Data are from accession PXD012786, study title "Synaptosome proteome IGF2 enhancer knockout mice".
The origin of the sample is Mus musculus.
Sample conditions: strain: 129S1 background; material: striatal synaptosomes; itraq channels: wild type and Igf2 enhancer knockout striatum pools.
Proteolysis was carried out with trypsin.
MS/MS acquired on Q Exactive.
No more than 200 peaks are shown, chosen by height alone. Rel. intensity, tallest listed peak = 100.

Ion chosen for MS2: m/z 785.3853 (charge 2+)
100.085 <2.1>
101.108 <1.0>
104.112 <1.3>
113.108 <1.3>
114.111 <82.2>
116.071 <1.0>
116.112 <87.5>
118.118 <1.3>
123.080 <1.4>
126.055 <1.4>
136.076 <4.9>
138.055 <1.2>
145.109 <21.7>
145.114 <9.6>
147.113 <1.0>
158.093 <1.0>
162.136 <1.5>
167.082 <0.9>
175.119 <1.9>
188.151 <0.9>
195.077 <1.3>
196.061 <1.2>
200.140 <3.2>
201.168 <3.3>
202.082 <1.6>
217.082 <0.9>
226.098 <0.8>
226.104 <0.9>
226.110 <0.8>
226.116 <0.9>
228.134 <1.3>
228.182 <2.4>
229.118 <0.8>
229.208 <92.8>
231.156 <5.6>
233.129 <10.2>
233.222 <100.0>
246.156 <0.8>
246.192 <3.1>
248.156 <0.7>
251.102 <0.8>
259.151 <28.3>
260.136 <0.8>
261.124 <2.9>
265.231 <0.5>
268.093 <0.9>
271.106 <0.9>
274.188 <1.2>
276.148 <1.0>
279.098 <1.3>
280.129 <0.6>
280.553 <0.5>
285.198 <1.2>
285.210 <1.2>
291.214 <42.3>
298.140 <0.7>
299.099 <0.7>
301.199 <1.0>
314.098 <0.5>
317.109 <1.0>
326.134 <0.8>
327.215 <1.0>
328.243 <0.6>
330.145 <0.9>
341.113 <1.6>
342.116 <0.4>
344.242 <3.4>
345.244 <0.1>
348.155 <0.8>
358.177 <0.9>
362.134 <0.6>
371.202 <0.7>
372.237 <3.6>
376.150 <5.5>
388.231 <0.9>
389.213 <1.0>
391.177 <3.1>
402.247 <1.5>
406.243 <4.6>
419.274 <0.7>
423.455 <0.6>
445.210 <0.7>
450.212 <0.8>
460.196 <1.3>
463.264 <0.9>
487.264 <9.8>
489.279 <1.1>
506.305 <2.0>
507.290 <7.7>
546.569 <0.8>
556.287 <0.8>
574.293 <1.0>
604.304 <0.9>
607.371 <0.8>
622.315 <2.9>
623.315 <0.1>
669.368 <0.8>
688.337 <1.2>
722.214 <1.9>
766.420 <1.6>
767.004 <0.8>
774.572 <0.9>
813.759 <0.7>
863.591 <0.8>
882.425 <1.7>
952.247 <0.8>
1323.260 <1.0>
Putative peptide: (itraq4)-NIDSNPYDTDK(itraq4) (high)
PTMs: an iTRAQ 4-plex tag on the N-terminus and an iTRAQ 4-plex tag on K11
Molecular formula: C61[13C]6H104N16[15N]2O25
Mass error: -0.1 ppm
Backbone bonds with an ion: 9 of 10
Protein's organism: Mus musculus
Identified fragments:
- 291.214: y1
- 406.243: y2
- 507.290: y3
- 622.315: y4
- 882.425: y6
- 259.151: b1
- 372.237: b2
- 487.264: b3
- 574.293: b4
- 688.337: b5
- 274.188: y1-NH3
- 388.231: y2-H2O
- 389.213: y2-NH3
- 489.279: y3-H2O
- 604.304: y4-H2O
- 556.287: b4-H2O
- 231.156: a1
- 344.242: a2
- 299.099: int DSN-H2O
- 317.109: int DSN
- 376.150: int PYD
- 136.076: imm(Y)
- 145.109: cleaved tag
- 114.111: reporter
- 116.112: reporter
- 345.244: a2 iso1
- 623.315: y4 iso1